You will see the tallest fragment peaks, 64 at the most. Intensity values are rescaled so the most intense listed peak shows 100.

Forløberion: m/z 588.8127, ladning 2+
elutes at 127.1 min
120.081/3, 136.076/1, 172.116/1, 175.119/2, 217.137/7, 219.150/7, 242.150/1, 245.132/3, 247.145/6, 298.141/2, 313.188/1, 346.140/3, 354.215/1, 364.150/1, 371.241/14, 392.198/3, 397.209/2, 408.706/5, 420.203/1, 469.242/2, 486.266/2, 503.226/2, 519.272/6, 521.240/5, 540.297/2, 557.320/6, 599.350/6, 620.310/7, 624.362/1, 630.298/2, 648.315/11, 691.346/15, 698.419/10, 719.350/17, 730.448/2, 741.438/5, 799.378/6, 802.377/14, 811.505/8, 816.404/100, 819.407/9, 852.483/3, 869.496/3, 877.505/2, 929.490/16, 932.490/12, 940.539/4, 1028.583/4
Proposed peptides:
1. MLLQAVENMK 0.99
Mods: none; Calculated mass: 1175.6043 Da; Precursor mass error: +5.6 ppm; Matched intensity: 23%; Bond coverage: 6 of 9; Neutral mass: 1175.611 Da; Order not fixed by the main ion series: M1-L2, N8-K10
Marked peaks: a2 = 217.137, b2 = 245.132, internal LQA = 313.188, y3 = 392.198, y4-H2O = 503.226, y4 = 521.240, y5 = 620.310, y6 = 691.346, y7-NH3 = 802.377, y7 = 819.407, y8 = 932.490
Likely co-fragmented peptide: FVIPAEVMNR, charge 2, m/z 588.32; its peaks: y1 = 175.119, b2 = 247.145, y3 = 420.203, y4 = 519.272, y5 = 648.315, y6 = 719.350, y7 = 816.404, y8 = 929.490

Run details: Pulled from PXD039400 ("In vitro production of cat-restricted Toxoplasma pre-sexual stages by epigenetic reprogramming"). Species in the dataset: Homo sapiens and Toxoplasma gondii RH. Peptides were generated by digestion with trypsin. Measured on Q Exactive HF.